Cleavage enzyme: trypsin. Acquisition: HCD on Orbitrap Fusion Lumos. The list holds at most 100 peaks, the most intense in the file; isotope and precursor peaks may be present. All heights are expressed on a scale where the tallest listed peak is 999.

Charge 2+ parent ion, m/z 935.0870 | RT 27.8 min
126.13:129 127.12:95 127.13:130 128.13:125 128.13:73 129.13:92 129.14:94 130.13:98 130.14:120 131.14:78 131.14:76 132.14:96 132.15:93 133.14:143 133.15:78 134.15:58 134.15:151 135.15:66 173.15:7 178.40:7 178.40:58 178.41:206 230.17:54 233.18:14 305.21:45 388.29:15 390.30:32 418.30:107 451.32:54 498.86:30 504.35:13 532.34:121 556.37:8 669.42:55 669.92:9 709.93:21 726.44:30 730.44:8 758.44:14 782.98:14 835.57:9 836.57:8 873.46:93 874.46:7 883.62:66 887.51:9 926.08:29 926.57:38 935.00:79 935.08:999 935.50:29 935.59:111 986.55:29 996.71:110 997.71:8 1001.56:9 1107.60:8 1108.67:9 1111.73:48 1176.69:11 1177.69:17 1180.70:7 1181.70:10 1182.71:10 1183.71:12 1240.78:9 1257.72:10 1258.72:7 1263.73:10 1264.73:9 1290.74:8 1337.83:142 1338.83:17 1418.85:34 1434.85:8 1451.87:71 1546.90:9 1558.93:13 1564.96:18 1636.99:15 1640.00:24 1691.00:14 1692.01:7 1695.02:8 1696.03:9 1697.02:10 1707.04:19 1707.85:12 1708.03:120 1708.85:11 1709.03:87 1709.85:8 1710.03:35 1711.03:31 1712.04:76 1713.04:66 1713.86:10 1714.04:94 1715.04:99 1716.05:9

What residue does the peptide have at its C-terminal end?
K, that is, lysine.

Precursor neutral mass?
First m/z − 1.00728, then × 2: 1868.159 Da.

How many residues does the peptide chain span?
Residue count: 8.

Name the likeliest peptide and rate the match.
#1 [+304.2071]-LNPEDIK[+304.2071]K[+304.2071] | 0.99

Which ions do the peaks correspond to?
935.08 p²⁺, 134.15 reporter ion, 133.14 reporter ion, 1337.83 y6, 127.13 reporter ion, 126.13 reporter ion, 128.13 reporter ion, 532.34 b2, 130.14 reporter ion, 935.59 p²⁺ isotope, 996.71 y3, 418.30 b1, 130.13 reporter ion, 132.14 reporter ion, 127.12 reporter ion, 129.14 reporter ion, 132.15 reporter ion, 873.46 b5, 129.13 reporter ion, 131.14 reporter ion, 133.15 reporter ion, 131.14 reporter ion, 128.13 reporter ion, 1451.87 y7, 883.62 y2, 135.15 reporter ion, 134.15 reporter ion, 669.42 y6²⁺, 451.32 y1, 1111.73 y4, 305.21 whole tag, 926.57 p-NH3²⁺, 1418.85 b7, 390.30 a1, 726.44 y7²⁺, 986.55 b6, 926.08 p-H2O²⁺, 709.93 b7²⁺, 1338.83 y6 isotope, 758.44 b4, 504.35 a2, 887.51 PEDIK[+304.2071] internal, 669.92 y6²⁺ isotope, 1240.78 y5, 997.71 y3 isotope, 730.44 a4, 556.37 y4²⁺, 1434.85 y7-NH3, 874.46 b5 isotope

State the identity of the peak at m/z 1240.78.
m/z 1240.78 is assigned as y5, that is, the last 5 residues (EDIKK), charge 1+.

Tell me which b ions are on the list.
b1, b2, b4, b5, b6 and b7.

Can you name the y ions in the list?
y1, y2, y3, y4, y5, y6 and y7.

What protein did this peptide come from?
ATP-citrate synthase (ACLY, P53396), residues 160 to 167.